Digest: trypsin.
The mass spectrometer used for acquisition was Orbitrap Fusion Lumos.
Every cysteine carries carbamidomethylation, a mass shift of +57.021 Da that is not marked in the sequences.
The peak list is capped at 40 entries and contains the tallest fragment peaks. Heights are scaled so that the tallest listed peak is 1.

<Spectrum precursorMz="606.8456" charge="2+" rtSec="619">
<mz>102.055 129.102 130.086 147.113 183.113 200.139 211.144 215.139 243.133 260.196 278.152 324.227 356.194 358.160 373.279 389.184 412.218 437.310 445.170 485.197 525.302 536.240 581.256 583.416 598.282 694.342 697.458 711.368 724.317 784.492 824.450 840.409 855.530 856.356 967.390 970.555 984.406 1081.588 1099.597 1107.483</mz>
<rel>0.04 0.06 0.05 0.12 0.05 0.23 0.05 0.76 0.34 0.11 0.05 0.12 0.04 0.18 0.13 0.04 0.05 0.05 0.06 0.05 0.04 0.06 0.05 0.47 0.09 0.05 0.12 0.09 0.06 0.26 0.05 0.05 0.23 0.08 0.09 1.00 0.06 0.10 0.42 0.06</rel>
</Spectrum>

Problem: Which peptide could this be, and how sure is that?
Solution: IEDASNPLLLK, near certain, 99%

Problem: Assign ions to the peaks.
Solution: 147.113 [y1], 260.196 [y2], 373.279 [y3], 583.416 [y5], 697.458 [y6], 784.492 [y7], 855.530 [y8], 970.555 [y9], 1099.597 [y10], 243.133 [b2], 358.160 [b3], 840.409 [b8], 129.102 [y1-18], 130.086 [y1-17], 1081.588 [y10-18], 215.139 [a2], 211.144 [int PL], 324.227 [int PLL], 412.218 [int SNPL], 437.310 [int PLLL], 102.055 [E immonium]

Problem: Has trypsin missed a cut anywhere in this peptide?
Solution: None were missed.

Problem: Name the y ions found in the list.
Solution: y1, y2, y3, y5, y6, y7, y8, y9 and y10.

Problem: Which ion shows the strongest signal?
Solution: That's y9 at m/z 970.555, in other words the last 9 residues (DASNPLLLK), charge 1+.